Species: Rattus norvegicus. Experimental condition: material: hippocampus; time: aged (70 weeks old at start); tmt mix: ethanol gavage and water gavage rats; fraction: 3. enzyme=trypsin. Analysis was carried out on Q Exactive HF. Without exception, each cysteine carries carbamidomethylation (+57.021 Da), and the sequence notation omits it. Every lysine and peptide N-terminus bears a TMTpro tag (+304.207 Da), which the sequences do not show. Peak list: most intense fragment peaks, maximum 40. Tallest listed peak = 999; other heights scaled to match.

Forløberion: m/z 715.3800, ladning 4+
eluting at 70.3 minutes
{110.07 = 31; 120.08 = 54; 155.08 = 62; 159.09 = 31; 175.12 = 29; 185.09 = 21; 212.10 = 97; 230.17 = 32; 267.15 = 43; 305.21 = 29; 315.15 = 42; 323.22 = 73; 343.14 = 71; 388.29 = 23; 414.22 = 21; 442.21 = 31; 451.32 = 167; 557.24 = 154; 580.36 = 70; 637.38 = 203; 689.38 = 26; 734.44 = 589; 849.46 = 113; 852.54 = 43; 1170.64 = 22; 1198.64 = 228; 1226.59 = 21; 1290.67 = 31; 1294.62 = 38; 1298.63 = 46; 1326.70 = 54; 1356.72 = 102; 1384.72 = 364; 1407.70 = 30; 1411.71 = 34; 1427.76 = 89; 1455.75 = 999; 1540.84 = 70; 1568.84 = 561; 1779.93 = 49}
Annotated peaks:
155.08	int. PG
159.09	imm W
212.10	int. PGG
305.21	intact tag
343.14	int. PGGM
442.21	int. PGGMV
451.32	y1
557.24	int. PGGMVD
580.36	y2
637.38	y3
734.44	y4
849.46	y5
852.54	b2
1170.64	a5
1198.64	b5
1290.67	y10
1356.72	a6
1384.72	b6
1427.76	a7
1455.75	b7
1540.84	a8
1568.84	b8
1779.93	b11
Assignment: KDCGEWAIPGGMVDPGEK - 99%
Mods: only the fixed ones
Formula: C107[13C]21H203N25[15N]6O37S2
Precursor error: -0.5 ppm
Intensity explained: 87%
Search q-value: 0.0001
From protein: ADP-ribose pyrophosphatase, mitochondrial (Nudt9, Q5XIG0)
Residues: 205-222
Residues the ladder does not order: K1-D2, C3-E5, P9-G11, M12-V13